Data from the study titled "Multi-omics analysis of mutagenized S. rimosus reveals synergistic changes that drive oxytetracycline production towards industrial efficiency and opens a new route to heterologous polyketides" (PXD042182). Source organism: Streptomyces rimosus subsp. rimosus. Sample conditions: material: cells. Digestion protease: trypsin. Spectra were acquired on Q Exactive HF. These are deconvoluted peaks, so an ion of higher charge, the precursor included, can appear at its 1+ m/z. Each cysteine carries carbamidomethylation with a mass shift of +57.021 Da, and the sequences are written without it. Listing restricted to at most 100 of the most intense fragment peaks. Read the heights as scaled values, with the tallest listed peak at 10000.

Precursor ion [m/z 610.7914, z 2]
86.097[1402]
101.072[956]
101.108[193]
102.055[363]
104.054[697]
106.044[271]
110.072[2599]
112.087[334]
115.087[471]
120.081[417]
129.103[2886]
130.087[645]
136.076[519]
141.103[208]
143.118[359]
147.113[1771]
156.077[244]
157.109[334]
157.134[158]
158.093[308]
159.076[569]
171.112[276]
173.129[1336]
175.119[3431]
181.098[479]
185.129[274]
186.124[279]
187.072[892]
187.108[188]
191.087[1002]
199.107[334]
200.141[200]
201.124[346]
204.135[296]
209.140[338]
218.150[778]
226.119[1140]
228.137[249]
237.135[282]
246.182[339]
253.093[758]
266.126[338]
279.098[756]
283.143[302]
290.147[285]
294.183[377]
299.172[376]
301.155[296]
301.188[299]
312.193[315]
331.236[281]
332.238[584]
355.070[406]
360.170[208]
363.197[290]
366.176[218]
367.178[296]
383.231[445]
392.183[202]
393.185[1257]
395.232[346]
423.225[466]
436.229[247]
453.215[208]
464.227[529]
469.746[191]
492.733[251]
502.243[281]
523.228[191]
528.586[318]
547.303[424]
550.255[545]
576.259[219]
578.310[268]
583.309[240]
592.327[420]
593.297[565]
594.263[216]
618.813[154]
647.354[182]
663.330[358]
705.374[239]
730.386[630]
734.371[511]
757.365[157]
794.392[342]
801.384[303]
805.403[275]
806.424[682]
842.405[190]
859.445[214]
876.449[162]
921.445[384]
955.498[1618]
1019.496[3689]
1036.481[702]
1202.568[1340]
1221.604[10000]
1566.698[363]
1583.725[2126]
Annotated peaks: 147.113 [y1+ +K], 204.135 [y2+ +G], 550.255 [y6+], 663.330 [y7+ +I], 734.371 [y8+ +A], 805.403 [y9+ +A], 876.449 [y10+ +A], 187.072 [b2+ +GE], 129.103 [y1-H2O+], 130.087 [y1-NH3+], 186.124 [y2-H2O+], 187.108 [y2-NH3+], 301.155 [y3-H2O+], 159.076 [a2+], 86.097 [immonium L/I], 101.108 [immonium K], 102.055 [immonium E]
Top candidate: GEASAAAIGSSDGK
Chance of being right: 90%
PTMs: none; Explained intensity: 17%; Backbone bonds with an ion: 8 of 13; Protein's organism: Streptomyces rimosus; Measured neutral mass: 1219.568 Da; Order not fixed by the main ion series: G1-E2, A3-S4, G9-D12